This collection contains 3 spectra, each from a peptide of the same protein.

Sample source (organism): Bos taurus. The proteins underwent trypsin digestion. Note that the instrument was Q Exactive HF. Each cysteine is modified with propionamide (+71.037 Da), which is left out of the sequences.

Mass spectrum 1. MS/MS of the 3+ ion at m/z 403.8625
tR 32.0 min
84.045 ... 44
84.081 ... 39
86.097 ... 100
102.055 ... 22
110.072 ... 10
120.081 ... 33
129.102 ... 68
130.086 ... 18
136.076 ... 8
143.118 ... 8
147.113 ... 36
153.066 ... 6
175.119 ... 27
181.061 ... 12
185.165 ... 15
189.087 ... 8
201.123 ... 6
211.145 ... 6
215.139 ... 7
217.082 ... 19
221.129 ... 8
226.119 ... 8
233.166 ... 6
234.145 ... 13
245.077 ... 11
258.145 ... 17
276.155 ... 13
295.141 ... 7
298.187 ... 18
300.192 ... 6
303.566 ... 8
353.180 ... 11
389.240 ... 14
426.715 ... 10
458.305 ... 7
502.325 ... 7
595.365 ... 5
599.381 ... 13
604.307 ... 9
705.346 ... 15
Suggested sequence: DELFTDDKAR (0.99)
Fragment assignments: 175.119 y1 +R | 604.307 y5 | 705.346 y6 +T | 353.180 y6++ | 426.715 y7++ +F | 245.077 b2 +DE | 217.082 a2 | 84.045 immonium E-H2O | 84.081 immonium K-NH3 | 86.097 immonium L/I | 102.055 immonium E | 120.081 immonium F

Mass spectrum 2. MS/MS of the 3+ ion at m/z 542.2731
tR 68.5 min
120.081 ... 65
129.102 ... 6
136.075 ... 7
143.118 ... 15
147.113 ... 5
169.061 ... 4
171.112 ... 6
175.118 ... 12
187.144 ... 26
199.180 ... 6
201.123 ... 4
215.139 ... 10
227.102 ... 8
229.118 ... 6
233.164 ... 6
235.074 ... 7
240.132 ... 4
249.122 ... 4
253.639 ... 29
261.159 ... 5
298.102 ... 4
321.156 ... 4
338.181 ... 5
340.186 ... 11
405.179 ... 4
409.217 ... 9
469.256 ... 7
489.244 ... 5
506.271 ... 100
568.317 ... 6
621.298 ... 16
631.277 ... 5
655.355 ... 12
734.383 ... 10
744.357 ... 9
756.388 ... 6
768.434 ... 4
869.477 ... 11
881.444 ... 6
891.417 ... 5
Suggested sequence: GISM[Oxidation]PELFLDPAYR (0.99)
Fragment assignments: 175.118 y1 +R | 338.181 y2 +Y | 409.217 y3 +A | 506.271 y4 +P | 253.639 y4++ | 621.298 y5 +D | 734.383 y6 +L | 881.444 y7 +F | 171.112 b2 +GI | 405.179 b4 +SM[Oxidation] | 631.277 b6 +PE | 744.357 b7 +L | 891.417 b8 +F | 321.156 y2-NH3 | 489.244 y4-NH3 | 240.132 b3-H2O | 143.118 a2 | 201.123 internal IS | 227.102 internal PE | 229.118 internal LD | 233.164 internal LF-CO | 235.074 internal SM[Oxidation] | 261.159 internal LF | 340.186 internal PEL | 120.081 immonium F | 136.075 immonium Y

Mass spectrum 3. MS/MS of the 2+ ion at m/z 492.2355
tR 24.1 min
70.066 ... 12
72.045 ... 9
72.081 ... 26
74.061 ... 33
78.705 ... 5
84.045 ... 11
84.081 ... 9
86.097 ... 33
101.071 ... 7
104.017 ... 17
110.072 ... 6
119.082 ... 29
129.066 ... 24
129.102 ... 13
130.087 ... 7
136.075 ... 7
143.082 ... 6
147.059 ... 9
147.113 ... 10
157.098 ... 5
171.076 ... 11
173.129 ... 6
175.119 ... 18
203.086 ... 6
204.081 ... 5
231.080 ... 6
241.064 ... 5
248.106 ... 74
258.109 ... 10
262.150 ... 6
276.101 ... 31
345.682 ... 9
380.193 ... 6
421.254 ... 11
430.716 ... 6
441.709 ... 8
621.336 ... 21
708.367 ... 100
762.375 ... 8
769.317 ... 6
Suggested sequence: TCSEAFVR (0.99)
Fragment assignments: 175.119 y1 +R | 421.254 y3 +FV | 621.336 y5 +EA | 708.367 y6 +S | 441.709 y7++ +C | 276.101 b2 +TC | 345.682 y6-H2O++ | 74.061 a1 | 248.106 a2 | 72.081 immonium V | 84.045 immonium E-H2O

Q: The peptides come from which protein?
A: Carnitine O-palmitoyltransferase 2, mitochondrial (CPT2, Q2KJB7).

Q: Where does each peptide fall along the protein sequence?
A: DELFTDDKAR (232-241), TCSEAFVR (511-518), GISMPELFLDPAYR (567-580).

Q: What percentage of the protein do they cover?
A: Sequence coverage: 32/658 residues, 5%.